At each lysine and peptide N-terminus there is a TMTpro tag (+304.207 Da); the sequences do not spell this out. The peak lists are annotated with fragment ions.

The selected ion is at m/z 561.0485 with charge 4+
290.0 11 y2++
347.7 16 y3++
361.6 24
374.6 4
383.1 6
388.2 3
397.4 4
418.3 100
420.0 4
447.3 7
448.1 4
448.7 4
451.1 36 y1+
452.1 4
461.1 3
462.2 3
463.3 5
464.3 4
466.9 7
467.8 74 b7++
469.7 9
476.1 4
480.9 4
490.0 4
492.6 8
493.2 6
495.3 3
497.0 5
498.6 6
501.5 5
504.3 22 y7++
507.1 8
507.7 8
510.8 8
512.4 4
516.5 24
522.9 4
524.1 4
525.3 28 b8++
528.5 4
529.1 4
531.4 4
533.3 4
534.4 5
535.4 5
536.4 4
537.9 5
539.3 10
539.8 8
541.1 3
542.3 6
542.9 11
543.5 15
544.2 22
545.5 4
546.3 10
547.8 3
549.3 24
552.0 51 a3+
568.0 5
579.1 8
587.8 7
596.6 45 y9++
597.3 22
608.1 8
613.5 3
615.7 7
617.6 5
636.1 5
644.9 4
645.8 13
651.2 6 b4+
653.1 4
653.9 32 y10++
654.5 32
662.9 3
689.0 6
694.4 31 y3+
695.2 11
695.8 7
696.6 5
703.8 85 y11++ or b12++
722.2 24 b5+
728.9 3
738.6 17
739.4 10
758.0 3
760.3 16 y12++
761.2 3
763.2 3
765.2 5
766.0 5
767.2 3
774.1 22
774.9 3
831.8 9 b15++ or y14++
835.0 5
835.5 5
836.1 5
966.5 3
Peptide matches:
- M[+15.9949]GAAAIVDGQGNAADQK 99%
Mods: oxidation on M1
Theoretical neutral mass: 2240.1716 Da
Precursor error: -3.0 ppm
Explained intensity: 41%
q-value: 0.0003

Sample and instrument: The sample under study is from Bacillus phage SPO1. Conditions of this sample: material: phage-infected cell lysate; extract: soluble protein after heat treatment (PISA); multiplexed conditions: buffer control, 3′3′-cGAMP 200 µM, 3′3′-cGG 200 µM; heat gradient 48–58 °C. Proteins were subjected to digestion with trypsin. Spectra were acquired by CID fragmentation; the instrument was Orbitrap Eclipse. Expect fragment mass errors of up to 0.5 m/z.